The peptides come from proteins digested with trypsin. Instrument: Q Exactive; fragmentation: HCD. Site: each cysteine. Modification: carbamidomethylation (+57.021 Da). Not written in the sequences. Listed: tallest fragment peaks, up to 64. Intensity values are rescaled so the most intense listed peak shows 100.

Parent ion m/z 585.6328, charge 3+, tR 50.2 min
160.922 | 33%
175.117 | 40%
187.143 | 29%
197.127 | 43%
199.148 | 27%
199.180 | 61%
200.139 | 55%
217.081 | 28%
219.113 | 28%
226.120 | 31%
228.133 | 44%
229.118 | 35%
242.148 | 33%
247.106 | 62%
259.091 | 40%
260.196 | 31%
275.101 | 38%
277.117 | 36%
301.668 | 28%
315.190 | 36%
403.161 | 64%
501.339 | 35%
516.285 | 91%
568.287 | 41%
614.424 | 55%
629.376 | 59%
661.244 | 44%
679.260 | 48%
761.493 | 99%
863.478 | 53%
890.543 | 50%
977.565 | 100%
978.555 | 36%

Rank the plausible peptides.
- EYQEEVSEFLQLIK	0.99

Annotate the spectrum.
187.143 = y3++ | 260.196 = y2+ | 275.101 = b2-H2O+ | 403.161 = b3-H2O+ | 501.339 = y4+ | 614.424 = y5+ | 661.244 = b5-H2O+ | 679.260 = b5+ | 761.493 = y6+ | 890.543 = y7+ | 977.565 = y8+

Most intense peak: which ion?
m/z 977.565 is labelled y8+, which refers to the last 8 residues (SEFLQLIK), charge 1+.

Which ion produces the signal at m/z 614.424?
The ion y5+ gives the peak at m/z 614.424; it corresponds to the last 5 residues (LQLIK), charge 1+.